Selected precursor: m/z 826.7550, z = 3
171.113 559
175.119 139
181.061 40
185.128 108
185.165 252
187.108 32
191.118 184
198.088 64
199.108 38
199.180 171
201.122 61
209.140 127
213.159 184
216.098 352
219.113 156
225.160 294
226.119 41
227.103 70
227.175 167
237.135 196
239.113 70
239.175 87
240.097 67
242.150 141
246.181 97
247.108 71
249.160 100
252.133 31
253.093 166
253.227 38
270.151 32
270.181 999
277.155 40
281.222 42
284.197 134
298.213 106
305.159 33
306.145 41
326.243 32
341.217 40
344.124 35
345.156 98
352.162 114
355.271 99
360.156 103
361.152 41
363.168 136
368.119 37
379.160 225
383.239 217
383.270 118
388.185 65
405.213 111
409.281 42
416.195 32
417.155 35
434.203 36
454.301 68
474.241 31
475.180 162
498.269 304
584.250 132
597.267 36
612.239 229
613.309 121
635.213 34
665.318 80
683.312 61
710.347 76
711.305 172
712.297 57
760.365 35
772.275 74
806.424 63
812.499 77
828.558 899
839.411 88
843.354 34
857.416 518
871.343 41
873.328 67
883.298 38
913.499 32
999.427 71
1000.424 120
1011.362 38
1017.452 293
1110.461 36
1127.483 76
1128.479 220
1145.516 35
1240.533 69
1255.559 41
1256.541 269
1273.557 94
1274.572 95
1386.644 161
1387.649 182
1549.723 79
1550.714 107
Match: GLVLIAFSQYLQQC(cam)PFDDHVK
Confidence: very high
PTMs: carbamidomethylation on C14
Chemical formula: C114H172N28O32S
Calculated mass: 2477.2413 Da
Precursor error: +0.7 ppm
Explained intensity: 52%
Backbone bonds with an ion: 13 of 20
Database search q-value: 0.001
Source protein: Albumin (ALB, A0A6I9IHM8)
Taxon: Vicugna pacos
Neutral mass: 2477.243 Da
Order not shown by the fragments: G1-L2, I5-Q9, F16-D17, V20-K21
Fragment matches:
171.113 → b2
246.181 → y2
270.181 → b3
298.213 → internal LIA
306.145 → internal AFS
326.243 → internal LVL
345.156 → internal FSQ-H2O
352.162 → internal DHV
355.271 → a4
360.156 → internal PFD
361.152 → internal SQY-H2O
363.168 → internal FSQ
368.119 → internal DDH
379.160 → internal SQY
383.239 → y3
383.270 → b4
405.213 → internal QYL
417.155 → internal QQC(cam)
434.203 → internal AFSQ
475.180 → internal PFDD
498.269 → y4
612.239 → internal PFDDH
711.305 → internal PFDDHV
760.365 → y6
839.411 → y7-H2O
857.416 → y7
999.427 → y8-H2O
1000.424 → y8-NH3
1017.452 → y8
1127.483 → y9-H2O
1128.479 → y9-NH3
1145.516 → y9
1255.559 → y10-H2O
1256.541 → y10-NH3
1273.557 → y10
1274.572 → y10 iso1
1386.644 → y11
1387.649 → y11 iso1
1549.723 → y12
1550.714 → y12 iso1

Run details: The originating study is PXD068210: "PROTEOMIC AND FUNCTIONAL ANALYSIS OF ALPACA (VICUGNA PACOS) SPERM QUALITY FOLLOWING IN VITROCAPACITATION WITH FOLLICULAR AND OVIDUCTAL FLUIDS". The origin of the sample is Vicugna pacos. Fluids centrifuged and filtered; 20 µg protein run into 10% SDS-PAGE, Coomassie stained, lane excised, reduced, alkylated, trypsin in-gel digested, Zip-Tip C18 desalted; nanoLC (EASY-nLC 1000) on Q Exactive, data-dependent MS/MS. Recorded for this sample: material: follicular fluid; time: preovulatory (7-9 mm follicles). The protease used was trypsin. Acquisition: HCD on Q Exactive.